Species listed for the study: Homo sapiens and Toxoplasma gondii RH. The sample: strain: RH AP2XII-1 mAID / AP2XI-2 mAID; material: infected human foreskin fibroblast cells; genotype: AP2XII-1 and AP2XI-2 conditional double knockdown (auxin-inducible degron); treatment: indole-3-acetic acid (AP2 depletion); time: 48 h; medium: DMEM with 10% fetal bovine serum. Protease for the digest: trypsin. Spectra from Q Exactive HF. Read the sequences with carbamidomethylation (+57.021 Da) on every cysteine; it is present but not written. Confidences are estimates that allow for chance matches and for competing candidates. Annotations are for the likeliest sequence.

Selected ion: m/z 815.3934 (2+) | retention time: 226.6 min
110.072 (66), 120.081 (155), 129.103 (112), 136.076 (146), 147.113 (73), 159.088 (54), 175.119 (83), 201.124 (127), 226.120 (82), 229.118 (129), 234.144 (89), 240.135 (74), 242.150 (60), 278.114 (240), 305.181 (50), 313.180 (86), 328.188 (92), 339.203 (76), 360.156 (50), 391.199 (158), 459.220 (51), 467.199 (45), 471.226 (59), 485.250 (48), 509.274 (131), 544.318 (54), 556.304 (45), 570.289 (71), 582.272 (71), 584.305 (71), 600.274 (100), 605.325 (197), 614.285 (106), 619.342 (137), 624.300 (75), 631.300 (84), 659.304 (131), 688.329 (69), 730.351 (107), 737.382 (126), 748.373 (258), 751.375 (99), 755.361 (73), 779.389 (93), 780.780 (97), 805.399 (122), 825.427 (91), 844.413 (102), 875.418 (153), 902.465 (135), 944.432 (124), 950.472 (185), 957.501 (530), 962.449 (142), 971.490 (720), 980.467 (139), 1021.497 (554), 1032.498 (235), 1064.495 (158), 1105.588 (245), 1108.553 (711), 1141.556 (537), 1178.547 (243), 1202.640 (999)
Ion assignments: 110.072 [H immonium]; 120.081 [F immonium]; 129.103 [y1-H2O+]; 136.076 [Y immonium]; 147.113 [y1+]; 234.144 [y2+]; 278.114 [b2+]; 305.181 [y3+]; 391.199 [b3+]; 485.250 [internal-HSFL]; 509.274 [y5+]; 624.300 [y6+]; 631.300 [a5+]; 659.304 [b5+]; 737.382 [y7+]; 971.490 [y9+]; 1108.553 [y10+]; 1178.547 [b10+]
Matches:
#1 YNLMHSFLDGFASK [99%]
Elemental formula: C75H108N18O21S | Share of listed intensity explained: 32% | Bond coverage: 11 of 13 | From protein: Putative alpha-glucan water dikinase 1 (TGRH88_040250, A0A7J6K013) | Residues: 672-685 | Observed mass: 1628.772 Da | Order taken from the database: Y1-N2, S6-F7